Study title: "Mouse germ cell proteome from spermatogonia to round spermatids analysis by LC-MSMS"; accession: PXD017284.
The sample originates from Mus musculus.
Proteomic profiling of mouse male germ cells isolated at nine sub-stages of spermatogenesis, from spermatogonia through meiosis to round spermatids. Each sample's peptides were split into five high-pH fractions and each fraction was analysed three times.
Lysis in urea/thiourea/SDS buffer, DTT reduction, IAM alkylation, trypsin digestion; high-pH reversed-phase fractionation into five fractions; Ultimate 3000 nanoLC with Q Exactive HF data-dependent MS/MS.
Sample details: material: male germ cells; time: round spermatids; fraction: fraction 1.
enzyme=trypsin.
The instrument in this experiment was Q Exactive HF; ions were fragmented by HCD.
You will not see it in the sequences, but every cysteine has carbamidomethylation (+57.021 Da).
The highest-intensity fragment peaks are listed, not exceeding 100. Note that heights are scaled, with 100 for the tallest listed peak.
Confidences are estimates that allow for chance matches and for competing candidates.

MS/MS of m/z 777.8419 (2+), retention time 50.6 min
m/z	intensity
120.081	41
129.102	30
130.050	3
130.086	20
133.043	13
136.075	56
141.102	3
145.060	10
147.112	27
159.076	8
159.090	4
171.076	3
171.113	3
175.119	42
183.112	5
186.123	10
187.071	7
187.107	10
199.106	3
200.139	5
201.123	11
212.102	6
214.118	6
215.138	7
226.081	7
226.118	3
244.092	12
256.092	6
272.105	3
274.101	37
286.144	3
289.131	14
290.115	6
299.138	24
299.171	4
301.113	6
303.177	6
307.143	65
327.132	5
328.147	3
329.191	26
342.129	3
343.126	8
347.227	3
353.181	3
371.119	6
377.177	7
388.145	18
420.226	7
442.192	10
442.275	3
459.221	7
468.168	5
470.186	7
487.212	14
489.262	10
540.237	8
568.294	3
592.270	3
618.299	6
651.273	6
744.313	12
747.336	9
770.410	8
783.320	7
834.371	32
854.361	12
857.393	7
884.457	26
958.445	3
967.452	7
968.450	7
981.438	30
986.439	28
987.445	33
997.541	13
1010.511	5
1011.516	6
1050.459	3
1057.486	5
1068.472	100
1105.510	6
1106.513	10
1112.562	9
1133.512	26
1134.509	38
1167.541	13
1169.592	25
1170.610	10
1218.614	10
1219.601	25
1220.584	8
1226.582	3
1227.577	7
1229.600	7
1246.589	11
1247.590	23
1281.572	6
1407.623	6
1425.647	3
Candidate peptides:
* SGENVSFSEEWQR - 99%
Mods: none
Error: -3.5 ppm
Share of listed intensity explained: 32%
Residues whose order the peaks leave open: S1-G2
Ions assigned: [(120.08, "imm. F"), (145.06, "b2+"), (159.09, "imm. W"), (175.12, "y1+"), (256.09, "b3-H2O+"), (274.10, "b3+"), (301.11, "GEN internal"), (303.18, "y2+"), (371.12, "b4-NH3+"), (388.15, "b4+"), (459.22, "a5+"), (470.19, "b5-NH3+"), (487.21, "b5+"), (489.26, "y3+"), (618.30, "y4+"), (747.34, "y5+"), (834.37, "y6+"), (981.44, "y7+"), (1050.46, "y8-H2O+"), (1068.47, "y8+"), (1167.54, "y9+"), (1281.57, "y10+")]
Likely also present: TGDLGDINAEQLPGR [z=2] - b2+ 159.08, y3+ 329.19, y4+ 442.28, y7+ 770.41, b9+ 857.39, y8+ 884.46, b10+ 986.44, y9+ 997.54, y10+ 1112.56, y11+ 1169.59, b12+ 1227.58